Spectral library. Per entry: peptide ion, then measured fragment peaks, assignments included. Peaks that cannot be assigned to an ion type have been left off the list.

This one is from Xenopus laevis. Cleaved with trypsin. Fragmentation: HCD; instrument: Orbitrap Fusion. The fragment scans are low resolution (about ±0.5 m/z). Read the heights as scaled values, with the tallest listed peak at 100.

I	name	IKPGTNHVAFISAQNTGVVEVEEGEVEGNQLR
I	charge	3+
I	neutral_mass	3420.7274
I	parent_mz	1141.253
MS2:
175.2 | 20 = y1
587.3 | 60 = y5
716.4 | 77 = y6
717.5 | 21 = y6 isotope
733.0 | 35 = b14++
860.4 | 28 = b17-NH3++ or b17-H2O++
868.9 | 71 = b17++
918.6 | 67 = b18++
944.5 | 46 = y8
968.4 | 73 = b19++
1001.4 | 100 = y9
1002.5 | 61 = y9 isotope
1082.5 | 35 = b21++
1130.6 | 76 = y10
1131.6 | 36 = y10 isotope
1178.6 | 53 = b11
1259.6 | 76 = y11
1260.7 | 36 = y11 isotope
1337.8 | 19 = y25++
1358.7 | 79 = y12
1359.6 | 55 = y12 isotope
1464.7 | 22 = b14
1487.7 | 83 = y13
1488.7 | 61 = y13 isotope
1586.7 | 76 = y14
1587.8 | 61 = y14 isotope
ID confidence: near certain

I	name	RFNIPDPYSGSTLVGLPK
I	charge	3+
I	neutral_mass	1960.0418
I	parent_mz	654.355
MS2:
129.1 | 18 = a1 or y1-H2O
136.1 | 36 = imm. Y
147.1 | 11 = y1
226.1 | 7 = y2-H2O
244.0 | 35 = y2
314.9 | 10 = b5++
357.2 | 5 = y3
414.3 | 11 = y4
418.2 | 12 = b3
420.8 | 22 = b7++
513.2 | 12 = y5
531.2 | 35 = b4
532.2 | 16 = b4 isotope
574.2 | 7 = b10++
626.4 | 13 = y6
726.3 | 12 = b6-NH3
727.4 | 12 = y7
728.4 | 7 = y7 isotope
743.3 | 100 = b6
744.3 | 52 = b6 isotope
840.5 | 12 = b7
871.4 | 15 = y9
872.5 | 10 = y9 isotope
958.5 | 26 = y10
959.5 | 20 = y10 isotope
1003.4 | 8 = b8
1004.5 | 4 = b8 isotope
1121.7 | 5 = y11
1218.6 | 6 = y12
ID confidence: near certain